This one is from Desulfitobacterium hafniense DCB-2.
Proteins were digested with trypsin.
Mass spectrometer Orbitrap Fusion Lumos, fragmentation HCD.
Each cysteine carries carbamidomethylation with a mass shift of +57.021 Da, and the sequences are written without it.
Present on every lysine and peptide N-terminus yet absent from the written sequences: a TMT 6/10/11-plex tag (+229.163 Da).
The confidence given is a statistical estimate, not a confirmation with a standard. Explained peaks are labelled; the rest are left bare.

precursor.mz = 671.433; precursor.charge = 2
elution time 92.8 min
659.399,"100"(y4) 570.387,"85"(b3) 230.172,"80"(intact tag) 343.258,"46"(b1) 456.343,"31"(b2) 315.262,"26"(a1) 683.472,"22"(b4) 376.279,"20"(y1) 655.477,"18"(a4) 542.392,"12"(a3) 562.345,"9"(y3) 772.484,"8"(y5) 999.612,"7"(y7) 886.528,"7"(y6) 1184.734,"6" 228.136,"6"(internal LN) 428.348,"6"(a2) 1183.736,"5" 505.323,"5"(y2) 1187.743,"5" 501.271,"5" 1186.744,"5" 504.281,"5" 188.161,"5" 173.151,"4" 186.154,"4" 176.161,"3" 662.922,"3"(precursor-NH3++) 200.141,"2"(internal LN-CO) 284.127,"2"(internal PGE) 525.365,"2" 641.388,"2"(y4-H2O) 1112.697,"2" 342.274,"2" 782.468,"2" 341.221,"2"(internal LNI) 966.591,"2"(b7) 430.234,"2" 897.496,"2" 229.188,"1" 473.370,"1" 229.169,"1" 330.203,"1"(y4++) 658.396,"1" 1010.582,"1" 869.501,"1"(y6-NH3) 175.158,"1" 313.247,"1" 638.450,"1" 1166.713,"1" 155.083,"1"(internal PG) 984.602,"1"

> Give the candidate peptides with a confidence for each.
{"LLNIPGEK": 0.99}

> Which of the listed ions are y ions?
y1, y2, y3, y4, y5, y6 and y7.